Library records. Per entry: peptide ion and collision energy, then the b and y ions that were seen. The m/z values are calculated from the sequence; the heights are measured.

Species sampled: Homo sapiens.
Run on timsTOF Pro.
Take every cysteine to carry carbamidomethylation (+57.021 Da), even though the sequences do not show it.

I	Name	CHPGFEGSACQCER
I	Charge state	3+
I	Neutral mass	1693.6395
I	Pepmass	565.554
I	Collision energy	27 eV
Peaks
m/z=298.097, rel=90, assignment=b2
m/z=376.644, rel=87, assignment=y5++
m/z=464.192, rel=71, assignment=y3
m/z=592.251, rel=100, assignment=y4
m/z=599.240, rel=64, assignment=b5
m/z=699.282, rel=69, assignment=y12++
m/z=728.282, rel=64, assignment=b6
m/z=752.281, rel=56, assignment=y5
m/z=785.304, rel=62, assignment=b7
m/z=823.319, rel=84, assignment=y6
m/z=872.336, rel=40, assignment=b8
m/z=910.351, rel=54, assignment=y7
m/z=943.373, rel=40, assignment=b9
m/z=967.372, rel=44, assignment=y8

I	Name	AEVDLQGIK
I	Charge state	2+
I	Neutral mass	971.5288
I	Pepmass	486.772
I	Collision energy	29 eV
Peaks
m/z=201.087, rel=43, assignment=b2
m/z=300.155, rel=53, assignment=b3
m/z=317.218, rel=21, assignment=y3
m/z=415.182, rel=33, assignment=b4
m/z=445.277, rel=49, assignment=y4
m/z=528.266, rel=38, assignment=b5
m/z=558.361, rel=58, assignment=y5
m/z=673.388, rel=100, assignment=y6
m/z=772.456, rel=53, assignment=y7
m/z=901.499, rel=37, assignment=y8

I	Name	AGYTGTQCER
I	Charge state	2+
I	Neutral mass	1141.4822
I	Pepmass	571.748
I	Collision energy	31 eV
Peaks
m/z=393.177, rel=61, assignment=b4
m/z=450.198, rel=50, assignment=b5
m/z=464.192, rel=17, assignment=y3
m/z=551.246, rel=46, assignment=b6
m/z=592.251, rel=72, assignment=y4
m/z=679.305, rel=30, assignment=b7
m/z=693.298, rel=24, assignment=y5
m/z=750.320, rel=79, assignment=y6
m/z=851.368, rel=100, assignment=y7
m/z=968.378, rel=37, assignment=b9
m/z=1014.431, rel=7, assignment=y8
m/z=1071.452, rel=37, assignment=y9

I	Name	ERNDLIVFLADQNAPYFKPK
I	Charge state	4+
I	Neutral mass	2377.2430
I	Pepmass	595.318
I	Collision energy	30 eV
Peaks
m/z=515.221, rel=91, assignment=b4
m/z=519.329, rel=67, assignment=y4
m/z=628.305, rel=32, assignment=b5
m/z=696.370, rel=70, assignment=y12++
m/z=741.389, rel=39, assignment=b6
m/z=769.904, rel=100, assignment=y13++
m/z=779.445, rel=57, assignment=y6
m/z=819.438, rel=90, assignment=y14++
m/z=840.457, rel=87, assignment=b7
m/z=964.525, rel=83, assignment=y8
m/z=987.526, rel=64, assignment=b8
m/z=1207.611, rel=77, assignment=y10
m/z=1278.648, rel=68, assignment=y11

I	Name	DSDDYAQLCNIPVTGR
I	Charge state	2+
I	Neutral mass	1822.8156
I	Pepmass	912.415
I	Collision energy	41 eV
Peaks
m/z=333.188, rel=51, assignment=y3
m/z=529.309, rel=53, assignment=y5
m/z=596.183, rel=31, assignment=b5
m/z=756.436, rel=43, assignment=y7
m/z=795.279, rel=66, assignment=b7
m/z=908.363, rel=26, assignment=b8
m/z=916.467, rel=100, assignment=y8
m/z=1029.551, rel=18, assignment=y9

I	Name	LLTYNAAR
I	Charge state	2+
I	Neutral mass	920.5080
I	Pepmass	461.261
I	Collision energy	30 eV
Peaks
m/z=227.175, rel=14, assignment=b2
m/z=317.193, rel=9, assignment=y3
m/z=431.236, rel=34, assignment=y4
m/z=594.299, rel=36, assignment=y5
m/z=695.347, rel=100, assignment=y6
m/z=808.431, rel=22, assignment=y7

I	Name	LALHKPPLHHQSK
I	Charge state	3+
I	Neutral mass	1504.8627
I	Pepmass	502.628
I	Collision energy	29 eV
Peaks
m/z=379.240, rel=5, assignment=b7++
m/z=435.271, rel=58, assignment=b4
m/z=472.259, rel=65, assignment=y8++
m/z=499.262, rel=100, assignment=y4
m/z=504.311, rel=43, assignment=b9++
m/z=536.307, rel=52, assignment=y9++
m/z=563.366, rel=31, assignment=b5
m/z=604.836, rel=62, assignment=y10++
m/z=636.321, rel=33, assignment=y5
m/z=660.419, rel=44, assignment=b6
m/z=661.378, rel=53, assignment=y11++
m/z=749.405, rel=54, assignment=y6
m/z=757.472, rel=29, assignment=b7
m/z=846.458, rel=72, assignment=y7
m/z=870.556, rel=32, assignment=b8
m/z=943.511, rel=55, assignment=y8
m/z=1007.615, rel=50, assignment=b9
m/z=1071.606, rel=29, assignment=y9

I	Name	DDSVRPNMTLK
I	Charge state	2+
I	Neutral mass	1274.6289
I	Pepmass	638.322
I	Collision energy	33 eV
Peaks
m/z=260.197, rel=92, assignment=y2
m/z=573.263, rel=100, assignment=b5
m/z=703.381, rel=84, assignment=y6
m/z=784.358, rel=25, assignment=b7
m/z=1016.447, rel=71, assignment=b9
m/z=1129.531, rel=9, assignment=b10

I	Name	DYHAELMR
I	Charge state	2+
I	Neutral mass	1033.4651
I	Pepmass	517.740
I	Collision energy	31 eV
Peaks
m/z=416.156, rel=100, assignment=b3
m/z=419.243, rel=76, assignment=y3
m/z=616.236, rel=59, assignment=b5
m/z=619.323, rel=39, assignment=y5
m/z=756.382, rel=71, assignment=y6

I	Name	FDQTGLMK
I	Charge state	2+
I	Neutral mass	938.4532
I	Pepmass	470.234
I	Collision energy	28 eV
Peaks
m/z=278.153, rel=61, assignment=y2
m/z=448.259, rel=55, assignment=y4
m/z=549.307, rel=71, assignment=y5
m/z=662.314, rel=40, assignment=b6
m/z=677.365, rel=49, assignment=y6
m/z=792.392, rel=100, assignment=y7